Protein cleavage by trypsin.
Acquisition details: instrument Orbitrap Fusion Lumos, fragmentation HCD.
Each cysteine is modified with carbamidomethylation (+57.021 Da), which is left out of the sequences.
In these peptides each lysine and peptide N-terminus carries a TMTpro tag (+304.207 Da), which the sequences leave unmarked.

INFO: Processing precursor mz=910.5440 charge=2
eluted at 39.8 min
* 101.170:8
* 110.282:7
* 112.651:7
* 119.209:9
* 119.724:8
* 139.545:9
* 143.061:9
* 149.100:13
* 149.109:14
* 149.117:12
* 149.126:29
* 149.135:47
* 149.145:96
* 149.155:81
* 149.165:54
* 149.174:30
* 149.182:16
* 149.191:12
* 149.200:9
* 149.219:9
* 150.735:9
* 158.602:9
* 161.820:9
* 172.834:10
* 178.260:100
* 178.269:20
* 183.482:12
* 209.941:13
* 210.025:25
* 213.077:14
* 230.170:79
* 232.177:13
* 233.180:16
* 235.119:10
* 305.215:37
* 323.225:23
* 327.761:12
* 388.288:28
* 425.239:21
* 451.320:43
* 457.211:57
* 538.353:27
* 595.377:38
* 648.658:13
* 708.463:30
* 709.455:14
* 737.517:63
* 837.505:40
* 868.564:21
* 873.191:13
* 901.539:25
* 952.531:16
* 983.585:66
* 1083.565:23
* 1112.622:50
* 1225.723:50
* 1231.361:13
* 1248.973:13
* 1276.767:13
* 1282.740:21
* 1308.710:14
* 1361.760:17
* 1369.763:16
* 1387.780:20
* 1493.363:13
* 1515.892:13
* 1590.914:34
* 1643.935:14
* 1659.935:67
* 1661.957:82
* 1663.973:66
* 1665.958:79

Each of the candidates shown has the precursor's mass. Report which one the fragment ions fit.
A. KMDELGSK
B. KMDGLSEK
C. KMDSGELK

A (KMDELGSK). A count of matched b and y ions gives 14 for A, 8 for B and 8 for C.

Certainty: 0.99
Peak assignments: 983.585 b3, 737.517 b1, 1112.622 b4, 1225.723 b5, 451.320 y1, 837.505 y5, 595.377 y3, 305.215 intact tag, 708.463 y4, 538.353 y2, 901.539 precursor-H2O(2+), 1083.565 y7, 1282.740 b6, 868.564 b2, 952.531 y6, 1369.763 b7